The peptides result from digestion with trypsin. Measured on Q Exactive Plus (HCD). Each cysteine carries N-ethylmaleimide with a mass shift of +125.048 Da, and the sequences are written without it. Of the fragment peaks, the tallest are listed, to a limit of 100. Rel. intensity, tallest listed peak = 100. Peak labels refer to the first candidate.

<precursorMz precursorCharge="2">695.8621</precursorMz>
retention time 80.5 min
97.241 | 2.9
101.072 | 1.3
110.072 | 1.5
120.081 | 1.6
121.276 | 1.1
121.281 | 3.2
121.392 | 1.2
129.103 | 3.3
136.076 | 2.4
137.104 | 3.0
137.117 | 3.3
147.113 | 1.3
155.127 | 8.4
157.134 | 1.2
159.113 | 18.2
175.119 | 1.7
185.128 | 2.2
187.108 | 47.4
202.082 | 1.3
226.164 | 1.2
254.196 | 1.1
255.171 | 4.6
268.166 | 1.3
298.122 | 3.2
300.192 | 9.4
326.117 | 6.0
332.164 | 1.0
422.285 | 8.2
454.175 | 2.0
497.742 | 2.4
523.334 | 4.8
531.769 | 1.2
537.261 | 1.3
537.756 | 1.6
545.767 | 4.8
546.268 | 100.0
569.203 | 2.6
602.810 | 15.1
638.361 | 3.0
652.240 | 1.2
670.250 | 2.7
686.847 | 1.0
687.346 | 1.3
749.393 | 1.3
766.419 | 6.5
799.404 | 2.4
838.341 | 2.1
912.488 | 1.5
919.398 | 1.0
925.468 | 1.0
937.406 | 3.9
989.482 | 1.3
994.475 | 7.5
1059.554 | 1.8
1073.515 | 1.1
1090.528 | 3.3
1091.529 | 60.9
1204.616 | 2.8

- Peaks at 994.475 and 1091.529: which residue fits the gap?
  Observed difference: 97.054. Matching residue: proline (P). Residue mass: 97.053.

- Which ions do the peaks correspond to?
  - 101.072: imm Q
- 137.117: y1-H2O
- 155.127: y1
- 159.113: a2
- 187.108: b2
- 254.196: y2
- 268.166: internal PAV
- 298.122: internal PC-CO
- 300.192: b3
- 326.117: internal PC
- 422.285: y4
- 454.175: internal PCQ
- 497.742: y8(2+)
- 523.334: y5
- 537.261: y9-H2O(2+)
- 537.756: y9-NH3(2+)
- 546.268: y9(2+)
- 569.203: internal PCQD
- 602.810: y10(2+)
- 638.361: y6
- 670.250: internal PCQDT
- 687.346: precursor-NH3(2+)
- 749.393: y7-NH3
- 766.419: y7
- 994.475: y8
- 1073.515: y9-H2O
- 1091.529: y9
- 1204.616: y10

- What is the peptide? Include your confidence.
  SVIPCQDTPAVK(+8)
Probability correct: 0.99

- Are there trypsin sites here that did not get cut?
  No.

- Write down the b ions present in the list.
  b2 and b3.

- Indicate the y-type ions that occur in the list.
  y1, y2, y4, y5, y6, y7, y8, y9 and y10.

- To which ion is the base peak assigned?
  m/z 546.268 represents y9(2+), namely the last 9 residues (PCQDTPAVK), charge 2+.